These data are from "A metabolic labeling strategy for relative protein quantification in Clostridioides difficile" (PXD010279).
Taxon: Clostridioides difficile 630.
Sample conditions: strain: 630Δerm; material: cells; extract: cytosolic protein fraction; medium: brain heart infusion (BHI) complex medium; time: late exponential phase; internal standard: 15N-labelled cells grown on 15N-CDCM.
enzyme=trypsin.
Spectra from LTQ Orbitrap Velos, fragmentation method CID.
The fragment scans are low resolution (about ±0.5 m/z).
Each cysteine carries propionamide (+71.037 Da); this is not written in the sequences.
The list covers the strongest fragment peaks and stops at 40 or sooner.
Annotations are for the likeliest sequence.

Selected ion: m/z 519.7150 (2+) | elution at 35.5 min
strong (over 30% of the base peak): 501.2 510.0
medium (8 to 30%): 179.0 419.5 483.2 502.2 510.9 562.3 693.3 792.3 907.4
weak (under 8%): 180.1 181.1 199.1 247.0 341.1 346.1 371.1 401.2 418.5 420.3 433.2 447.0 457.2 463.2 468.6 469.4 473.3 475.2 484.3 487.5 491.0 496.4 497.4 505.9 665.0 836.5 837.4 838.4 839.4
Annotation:
693.3 → y5
792.3 → y6
562.3 → y4
907.4 → y7
346.1 → b3
247.0 → b2
433.2 → y3
Possible peptides:
* MDVMEEER: 0.99
Mods: none
Chemical formula: C40H67N11O17S2
Theoretical neutral mass: 1037.4158 Da
Precursor mass error: -0.3 ppm
Share of listed intensity explained: 19%
Cleavages seen: 5 of 7
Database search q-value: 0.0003
Protein: DNA polymerase III subunit alpha (dnaE, Q180P3)
Protein's organism: Clostridioides difficile
Observed mass: 1037.415 Da
Residues whose order the peaks leave open: E6-R8